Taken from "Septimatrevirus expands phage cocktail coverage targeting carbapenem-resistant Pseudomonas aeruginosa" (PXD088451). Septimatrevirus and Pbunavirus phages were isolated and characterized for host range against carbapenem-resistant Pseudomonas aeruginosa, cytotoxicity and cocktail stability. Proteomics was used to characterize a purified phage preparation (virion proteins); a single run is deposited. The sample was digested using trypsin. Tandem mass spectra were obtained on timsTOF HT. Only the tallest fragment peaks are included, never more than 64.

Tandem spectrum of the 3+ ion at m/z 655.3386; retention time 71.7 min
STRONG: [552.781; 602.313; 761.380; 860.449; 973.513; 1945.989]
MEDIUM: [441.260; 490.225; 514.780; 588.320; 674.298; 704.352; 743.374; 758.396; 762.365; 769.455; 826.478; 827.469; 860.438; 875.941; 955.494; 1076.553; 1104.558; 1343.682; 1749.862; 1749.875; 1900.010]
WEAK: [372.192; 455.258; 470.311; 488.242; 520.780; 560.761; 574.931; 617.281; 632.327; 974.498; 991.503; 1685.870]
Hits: {"TIVRGELGM(+15.99)MVGTLEEGR": "very strong, 98%"}
PTMs: oxidation on M9
Theoretical neutral mass: 1962.9867 Da
Intensity explained: 71%
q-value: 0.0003
Source protein: Capsid and scaffold protein (A0A6M4B771)
Residues: 150-167
Precursor neutral mass: 1962.994 Da
Fragment assignments: 490.23 [y4+], 704.35 [y6+], 761.38 [y7+], 860.45 [y8+], 1749.86 [y16+], 470.31 [b4+], 769.46 [b7+], 826.48 [b8+], 973.51 [b9+], 1104.56 [b10+], 552.78 [b10++], 602.31 [b11++], 743.37 [y7-H2O+], 372.19 [y7-H2O++], 560.76 [y10-H2O++], 1685.87 [y16-CH4SO+], 955.49 [b9-H2O+], 1343.68 [b13-H2O+], 1076.55 [a10+]